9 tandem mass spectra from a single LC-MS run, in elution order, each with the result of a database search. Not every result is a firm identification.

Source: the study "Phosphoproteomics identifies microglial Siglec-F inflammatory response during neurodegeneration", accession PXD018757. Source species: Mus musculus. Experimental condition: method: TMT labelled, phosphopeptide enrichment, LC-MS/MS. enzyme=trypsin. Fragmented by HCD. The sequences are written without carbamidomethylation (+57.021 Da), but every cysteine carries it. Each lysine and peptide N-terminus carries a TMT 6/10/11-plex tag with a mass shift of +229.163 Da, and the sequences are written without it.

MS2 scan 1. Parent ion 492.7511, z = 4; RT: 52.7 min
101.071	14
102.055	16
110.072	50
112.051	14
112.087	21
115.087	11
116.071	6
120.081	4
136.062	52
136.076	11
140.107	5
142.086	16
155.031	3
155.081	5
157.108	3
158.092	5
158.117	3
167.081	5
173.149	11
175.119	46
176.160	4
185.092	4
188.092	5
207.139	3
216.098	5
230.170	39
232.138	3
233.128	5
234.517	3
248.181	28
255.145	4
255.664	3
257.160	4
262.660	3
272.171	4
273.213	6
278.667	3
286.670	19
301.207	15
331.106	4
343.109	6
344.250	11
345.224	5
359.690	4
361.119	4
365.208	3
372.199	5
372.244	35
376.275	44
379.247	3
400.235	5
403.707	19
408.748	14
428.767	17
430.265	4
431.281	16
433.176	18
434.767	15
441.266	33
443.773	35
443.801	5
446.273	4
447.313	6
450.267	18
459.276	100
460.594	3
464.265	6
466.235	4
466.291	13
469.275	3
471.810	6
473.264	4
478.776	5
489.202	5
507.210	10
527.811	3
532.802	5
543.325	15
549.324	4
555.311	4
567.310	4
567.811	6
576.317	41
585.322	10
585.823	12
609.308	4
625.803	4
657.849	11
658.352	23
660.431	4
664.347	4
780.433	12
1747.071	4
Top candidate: AASPYSQRPAS(ph)PTAVR
Conf.: 99%
Observed mass: 1966.975 Da
Fragment annotation:
175.119  y1
345.224  y3
446.273  y4
543.325  y5
301.207  b1
372.244  b2
459.276  b3
157.108  y1-H2O
158.092  y1-NH3
257.160  y2-NH3
780.433  y8-H3PO4
532.802  y10-H3PO4++
576.317  y11-H3PO4++
657.849  y12-H3PO4++
441.266  b3-H2O
585.322  b9-H2O++
664.347  b11-H3PO4++
273.213  a1
344.250  a2
431.281  a3
372.199  int SQR
101.071  imm(Q)
112.087  imm(R-NH3)
136.076  imm(Y)
230.170  tag ion
585.823  b9-H2O++ M+1

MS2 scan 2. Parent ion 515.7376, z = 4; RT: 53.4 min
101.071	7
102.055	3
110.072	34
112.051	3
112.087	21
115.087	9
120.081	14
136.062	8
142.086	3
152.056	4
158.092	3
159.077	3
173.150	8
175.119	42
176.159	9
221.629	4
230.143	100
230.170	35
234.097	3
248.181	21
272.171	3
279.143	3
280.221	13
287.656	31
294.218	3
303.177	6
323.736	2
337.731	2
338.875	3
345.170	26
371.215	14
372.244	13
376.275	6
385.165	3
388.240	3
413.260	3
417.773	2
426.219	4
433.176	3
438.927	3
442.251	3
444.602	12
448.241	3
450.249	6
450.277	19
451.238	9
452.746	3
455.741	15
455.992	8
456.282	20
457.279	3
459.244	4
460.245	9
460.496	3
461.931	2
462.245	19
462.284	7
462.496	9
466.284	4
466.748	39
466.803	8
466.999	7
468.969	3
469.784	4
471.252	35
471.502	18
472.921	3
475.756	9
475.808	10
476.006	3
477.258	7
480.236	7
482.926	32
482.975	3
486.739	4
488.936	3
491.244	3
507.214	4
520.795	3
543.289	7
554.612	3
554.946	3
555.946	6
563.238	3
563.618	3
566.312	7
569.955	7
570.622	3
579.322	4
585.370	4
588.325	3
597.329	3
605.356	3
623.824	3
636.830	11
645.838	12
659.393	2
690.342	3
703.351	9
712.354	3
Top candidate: KSS(ph)TS(ph)FDDDAGRR
Conf.: 35%
Competing matches: KSS(ph)T(ph)SFDDDAGRR (25%); KS(ph)STS(ph)FDDDAGRR (15%); KS(ph)ST(ph)SFDDDAGRR (10%)
The fragments leave the site open.
Observed mass: 2058.921 Da
Fragment annotation for the leading candidate:
175.119  y1
388.240  y3
230.143  y4++
287.656  y5++
345.170  y6++
294.218  b1++
337.731  b2++
158.092  y1-NH3
371.215  y3-NH3
442.251  y4-NH3
221.629  y4-NH3++
279.143  y5-NH3++
372.244  b3-H3PO4++
491.244  prec-H3PO4++++
112.087  imm(R-NH3)
120.081  imm(F)
230.170  tag ion

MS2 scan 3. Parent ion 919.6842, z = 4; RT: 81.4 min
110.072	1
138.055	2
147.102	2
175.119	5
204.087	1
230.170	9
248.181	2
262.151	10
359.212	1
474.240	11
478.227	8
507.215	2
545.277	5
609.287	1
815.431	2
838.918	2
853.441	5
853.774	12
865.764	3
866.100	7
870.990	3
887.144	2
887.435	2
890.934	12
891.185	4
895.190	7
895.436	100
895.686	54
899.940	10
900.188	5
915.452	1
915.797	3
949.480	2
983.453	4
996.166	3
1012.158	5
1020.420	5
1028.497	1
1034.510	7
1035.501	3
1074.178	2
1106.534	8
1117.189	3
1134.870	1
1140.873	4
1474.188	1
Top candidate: EDAPPEDKESESEAKLDGETAS(ph)DSESR
Conf.: 45%
Competing matches: EDAPPEDKESESEAKLDGET(ph)ASDSESR (40%)
The fragments leave the site open.
Observed mass: 3674.708 Da
Fragment annotation for the leading candidate:
175.119  y1
262.151  y2
478.227  y4
359.212  b1
474.240  b2
545.277  b3
983.453  b7
853.441  b17+++
1028.497  b22+++
1020.420  y10-H3PO4
838.918  y14-H3PO4++
895.190  prec-H3PO4++++
230.170  tag ion
853.774  b17+++ M+1

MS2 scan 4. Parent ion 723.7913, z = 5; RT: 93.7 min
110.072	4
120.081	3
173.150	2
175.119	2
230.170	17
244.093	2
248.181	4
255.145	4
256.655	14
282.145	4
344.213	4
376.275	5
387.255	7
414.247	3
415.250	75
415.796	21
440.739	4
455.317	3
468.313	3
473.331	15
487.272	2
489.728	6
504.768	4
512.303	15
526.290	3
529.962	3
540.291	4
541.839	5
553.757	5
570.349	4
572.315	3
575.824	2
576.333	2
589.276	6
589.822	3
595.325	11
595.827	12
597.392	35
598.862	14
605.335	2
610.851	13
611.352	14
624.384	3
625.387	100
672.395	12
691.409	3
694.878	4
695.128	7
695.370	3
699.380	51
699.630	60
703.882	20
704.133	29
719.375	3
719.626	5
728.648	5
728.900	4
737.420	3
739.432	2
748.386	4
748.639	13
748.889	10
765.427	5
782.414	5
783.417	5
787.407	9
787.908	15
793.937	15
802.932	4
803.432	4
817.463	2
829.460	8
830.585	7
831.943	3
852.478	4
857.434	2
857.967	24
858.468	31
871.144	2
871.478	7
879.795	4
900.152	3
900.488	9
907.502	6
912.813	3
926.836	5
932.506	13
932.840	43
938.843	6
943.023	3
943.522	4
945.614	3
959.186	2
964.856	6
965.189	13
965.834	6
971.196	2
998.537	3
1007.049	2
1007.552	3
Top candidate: GGAPLPPS(ph)GSKDQAVGAGGEFGGHDKPK
Conf.: 60%
Competing matches: GGAPLPPSGS(ph)KDQAVGAGGEFGGHDKPK (40%)
The fragments leave the site open.
Observed mass: 3613.920 Da
Fragment annotation for the leading candidate:
376.275  y1
473.331  y2
830.585  y3
415.796  y3++
945.614  y4
541.839  y5++
570.349  y6++
598.862  y7++
672.395  y8++
765.427  y10++
793.937  y11++
829.460  y12++
857.967  y13++
572.315  y13+++
907.502  y14++
605.335  y14+++
943.023  y15++
1007.049  y16++
344.213  b2
415.250  b3
512.303  b4
625.387  b5
455.317  y2-H2O
998.537  y16-NH3++
857.434  b13-NH3++
852.478  b14-H3PO4++
387.255  a3
597.392  a5
244.093  int GGE
110.072  imm(H)
120.081  imm(F)
230.170  tag ion
858.468  y13++ M+1
943.522  y15++ M+1
1007.552  y16++ M+1

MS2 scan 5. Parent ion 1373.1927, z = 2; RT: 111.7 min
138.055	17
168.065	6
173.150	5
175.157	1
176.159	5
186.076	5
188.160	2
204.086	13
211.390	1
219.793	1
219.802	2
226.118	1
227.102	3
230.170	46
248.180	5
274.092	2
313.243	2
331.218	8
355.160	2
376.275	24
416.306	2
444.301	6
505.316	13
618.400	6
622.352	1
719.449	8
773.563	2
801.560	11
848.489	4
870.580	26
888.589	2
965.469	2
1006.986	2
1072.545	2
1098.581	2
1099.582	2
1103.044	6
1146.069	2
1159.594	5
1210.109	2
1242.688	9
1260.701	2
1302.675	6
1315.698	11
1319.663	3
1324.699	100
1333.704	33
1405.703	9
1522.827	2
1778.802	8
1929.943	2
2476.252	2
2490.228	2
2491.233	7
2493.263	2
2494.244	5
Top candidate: TIKS(ph)PCDSGYSYETIEK
Conf.: 65%
Competing matches: TIKSPCDS(ph)GYSYETIEK (25%); TIKSPCDSGY(ph)SYETIEK (5%)
The fragments leave the site open.
Observed mass: 2744.371 Da
Fragment annotation for the leading candidate:
376.275  y1
505.316  y2
618.400  y3
719.449  y4
848.489  y5
1098.581  y7
1405.703  y10
331.218  b1
444.301  b2
801.560  b3
870.580  b4-H3PO4
1242.688  b7-H3PO4
416.306  a2
773.563  a3
230.170  tag ion
1099.582  y7 M+1

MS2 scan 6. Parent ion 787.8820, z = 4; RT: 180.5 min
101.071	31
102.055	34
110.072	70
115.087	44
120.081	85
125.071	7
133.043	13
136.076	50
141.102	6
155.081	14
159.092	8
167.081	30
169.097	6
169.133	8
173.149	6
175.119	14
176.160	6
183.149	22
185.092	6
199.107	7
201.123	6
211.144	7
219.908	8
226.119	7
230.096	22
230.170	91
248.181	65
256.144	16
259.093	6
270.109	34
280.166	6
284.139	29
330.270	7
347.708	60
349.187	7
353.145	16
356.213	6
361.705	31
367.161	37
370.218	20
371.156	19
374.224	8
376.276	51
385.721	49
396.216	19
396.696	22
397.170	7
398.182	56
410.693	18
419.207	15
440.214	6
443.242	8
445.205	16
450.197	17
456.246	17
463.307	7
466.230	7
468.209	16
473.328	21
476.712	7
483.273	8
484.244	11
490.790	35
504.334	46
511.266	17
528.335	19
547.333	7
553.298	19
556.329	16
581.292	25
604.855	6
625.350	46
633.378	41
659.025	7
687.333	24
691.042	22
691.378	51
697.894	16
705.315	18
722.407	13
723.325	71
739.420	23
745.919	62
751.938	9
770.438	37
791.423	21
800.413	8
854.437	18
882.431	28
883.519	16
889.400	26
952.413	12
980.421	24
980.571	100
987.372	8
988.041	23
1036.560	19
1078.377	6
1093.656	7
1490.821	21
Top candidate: SGS(ph)LS(ph)PCPPGDTLPWNLPLHEQK
Conf.: 90%
Competing matches: S(ph)GSLS(ph)PCPPGDTLPWNLPLHEQK (10%)
The fragments leave the site open.
Observed mass: 3147.499 Da
Fragment annotation for the leading candidate:
376.276  y1
504.334  y2
633.378  y3
770.438  y4
385.721  y4++
883.519  y5
980.571  y6
490.790  y6++
1093.656  y7
547.333  y7++
1490.821  y10
745.919  y10++
691.042  y16+++
374.224  b2
1078.377  b7
356.213  b2-H2O
443.242  b3-H3PO4
556.329  b4-H3PO4
723.325  b5-H3PO4
270.109  int PGD
367.161  int PPGD
371.156  int PGDT
398.182  int PWN
468.209  int PPGDT
511.266  int LPWN
581.292  int PPGDTL
101.071  imm(Q)
102.055  imm(E)
110.072  imm(H)
133.043  imm(C(cam))
159.092  imm(W)
230.170  tag ion
691.378  y16+++ M+1

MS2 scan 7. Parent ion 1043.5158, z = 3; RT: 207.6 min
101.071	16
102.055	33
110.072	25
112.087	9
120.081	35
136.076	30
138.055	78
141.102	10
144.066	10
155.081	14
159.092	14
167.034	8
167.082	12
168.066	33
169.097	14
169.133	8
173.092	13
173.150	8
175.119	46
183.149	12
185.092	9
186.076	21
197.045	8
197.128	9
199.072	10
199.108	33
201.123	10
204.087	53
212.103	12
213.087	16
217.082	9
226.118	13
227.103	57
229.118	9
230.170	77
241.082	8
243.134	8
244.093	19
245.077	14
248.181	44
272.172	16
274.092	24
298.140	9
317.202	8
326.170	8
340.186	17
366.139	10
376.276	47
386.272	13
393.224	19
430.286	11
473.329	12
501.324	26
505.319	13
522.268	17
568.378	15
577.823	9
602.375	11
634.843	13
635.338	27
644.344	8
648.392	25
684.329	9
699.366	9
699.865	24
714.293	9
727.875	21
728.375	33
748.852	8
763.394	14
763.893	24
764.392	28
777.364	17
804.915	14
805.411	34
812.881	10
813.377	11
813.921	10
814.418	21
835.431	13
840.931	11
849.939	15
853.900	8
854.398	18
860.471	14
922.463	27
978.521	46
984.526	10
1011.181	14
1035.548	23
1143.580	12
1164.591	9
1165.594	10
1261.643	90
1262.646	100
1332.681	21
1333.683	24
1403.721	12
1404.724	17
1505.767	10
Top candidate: RLS(ph)LESEGANEGATAAPELSALEEAFR isolated at M+1
Conf.: 90%
Observed mass: 3127.526 Da (M+1 peak)
Fragment annotation:
175.119  y1
393.224  y3
522.268  y4
764.392  y6
835.431  y7
922.463  y8
1035.548  y9
1164.591  y10
1261.643  y11
1332.681  y12
1403.721  y13
386.272  b1
568.378  b3-H3PO4
577.823  b9-H3PO4++
634.843  b10-H3PO4++
699.366  b11-H3PO4++
727.875  b12-H3PO4++
763.394  b13-H3PO4++
813.921  b14-H3PO4++
853.900  b14-H2O++
854.398  b14-NH3++
298.140  int APE
340.186  int PEL
102.055  imm(E)
112.087  imm(R-NH3)
120.081  imm(F)
230.170  tag ion
699.865  b11-H3PO4++ M+1
728.375  b12-H3PO4++ M+1
763.893  b13-H3PO4++ M+1
814.418  b14-H3PO4++ M+1
1165.594  y10 M+1
1262.646  y11 M+1
1333.683  y12 M+1
1404.724  y13 M+1

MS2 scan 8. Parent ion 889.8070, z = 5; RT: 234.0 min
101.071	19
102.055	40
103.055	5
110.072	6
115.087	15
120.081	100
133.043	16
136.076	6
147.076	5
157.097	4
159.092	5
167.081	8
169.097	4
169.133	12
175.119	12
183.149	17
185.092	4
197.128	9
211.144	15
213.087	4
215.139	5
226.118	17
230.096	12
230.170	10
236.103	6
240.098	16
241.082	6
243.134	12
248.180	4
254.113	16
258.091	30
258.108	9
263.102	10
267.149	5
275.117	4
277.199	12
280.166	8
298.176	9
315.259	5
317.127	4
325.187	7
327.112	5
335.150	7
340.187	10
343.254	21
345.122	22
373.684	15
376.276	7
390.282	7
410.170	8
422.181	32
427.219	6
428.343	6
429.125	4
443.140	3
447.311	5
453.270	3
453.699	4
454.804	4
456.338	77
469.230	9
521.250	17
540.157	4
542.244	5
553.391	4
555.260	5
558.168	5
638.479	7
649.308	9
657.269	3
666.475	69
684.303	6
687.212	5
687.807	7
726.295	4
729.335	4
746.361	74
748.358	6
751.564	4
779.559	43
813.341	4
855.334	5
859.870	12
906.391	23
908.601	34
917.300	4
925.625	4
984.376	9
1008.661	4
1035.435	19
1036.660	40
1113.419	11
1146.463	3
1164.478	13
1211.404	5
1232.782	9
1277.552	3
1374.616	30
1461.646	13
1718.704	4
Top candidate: LIPLLEQPVTEDDS(ph)EEEFFDAPCSPLEECPQVSCR
Conf.: 55%
Competing matches: LIPLLEQPVT(ph)EDDSEEEFFDAPCSPLEECPQVSCR (40%)
The fragments leave the site open.
Observed mass: 4443.999 Da
Fragment annotation for the leading candidate:
175.119  y1
335.150  y2
422.181  y3
521.250  y4
649.308  y5
746.361  y6
373.684  y6++
906.391  y7
453.699  y7++
1035.435  y8
1164.478  y9
1277.552  y10
1374.616  y11
687.807  y11++
1461.646  y12
859.870  y14++
343.254  b1
456.338  b2
553.391  b3
666.475  b4
779.559  b5
908.601  b6
1036.660  b7
1232.782  b9
729.335  y6-NH3
1146.463  y9-H2O
315.259  a1
428.343  a2
638.479  a4
751.564  a5
1008.661  a7
157.097  int SP-CO
167.081  int SP-H2O
169.097  int AP
169.133  int PV-CO
183.149  int IP-CO
185.092  int SP
197.128  int PV
211.144  int IP
215.139  int LE-CO
226.118  int QP
230.096  int PC-CO
240.098  int EQ-H2O
243.134  int LE
258.091  int PC
258.108  int EQ
263.102  int FD
280.166  int PVT-H2O
298.176  int PVT
325.187  int QPV
327.112  int PCS-H2O
340.187  int PLE
345.122  int PCS
410.170  int FFD
427.219  int PVTE
453.270  int PLLE
469.230  int PLEE
542.244  int PVTED
555.260  int PCSPL
657.269  int PVTEDD
684.303  int PCSPLE
101.071  imm(Q)
102.055  imm(E)
120.081  imm(F)
133.043  imm(C(cam))
230.170  tag ion

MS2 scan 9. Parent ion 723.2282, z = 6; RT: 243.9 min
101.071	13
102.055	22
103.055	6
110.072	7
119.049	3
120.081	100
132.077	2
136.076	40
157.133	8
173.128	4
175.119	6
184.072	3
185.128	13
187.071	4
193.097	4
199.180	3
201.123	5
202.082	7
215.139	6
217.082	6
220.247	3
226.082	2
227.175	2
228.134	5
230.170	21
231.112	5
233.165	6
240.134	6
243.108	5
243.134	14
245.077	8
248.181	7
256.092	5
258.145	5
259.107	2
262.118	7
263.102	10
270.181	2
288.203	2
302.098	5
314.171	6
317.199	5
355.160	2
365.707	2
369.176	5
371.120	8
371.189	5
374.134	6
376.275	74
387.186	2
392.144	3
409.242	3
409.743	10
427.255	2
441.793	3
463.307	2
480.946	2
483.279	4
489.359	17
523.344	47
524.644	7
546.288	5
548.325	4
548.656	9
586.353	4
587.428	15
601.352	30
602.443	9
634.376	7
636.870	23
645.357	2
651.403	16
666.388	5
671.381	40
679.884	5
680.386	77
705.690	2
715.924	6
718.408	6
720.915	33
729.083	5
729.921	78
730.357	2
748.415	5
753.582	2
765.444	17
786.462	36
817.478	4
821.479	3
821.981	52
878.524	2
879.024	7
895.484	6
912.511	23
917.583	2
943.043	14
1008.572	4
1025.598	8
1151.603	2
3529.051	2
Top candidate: KPPTFGDASVIALELLNSGYEFDEGSIIFNQFK
Conf.: 99%
Observed mass: 4333.326 Da
Fragment annotation:
376.275  y1
523.344  y2
651.403  y3
765.444  y4
912.511  y5
1025.598  y6
587.428  b1
441.793  b4++
601.352  b7++
636.870  b8++
680.386  b9++
729.921  b10++
786.462  b11++
821.981  b12++
878.524  b13++
943.043  b14++
634.376  y3-NH3
748.415  y4-NH3
895.484  y5-NH3
1008.572  y6-NH3
671.381  b9-H2O++
720.915  b10-H2O++
157.133  int IA-CO
173.128  int SI-CO
184.072  int NS-H2O
185.128  int IA
187.071  int DA
199.180  int LL-CO
201.123  int SI
202.082  int NS
215.139  int LE-CO
217.082  int DE-CO
227.175  int LL
228.134  int LN
240.134  int ASV-H2O
243.108  int NQ
243.134  int LE
245.077  int DE
258.145  int ASV
262.118  int FN
263.102  int FD
302.098  int DEG
314.171  int ALE
374.134  int EFD-H2O
387.186  int EGSI
392.144  int EFD
427.255  int IALE
101.071  imm(Q)
102.055  imm(E)
120.081  imm(F)
136.076  imm(Y)
230.170  tag ion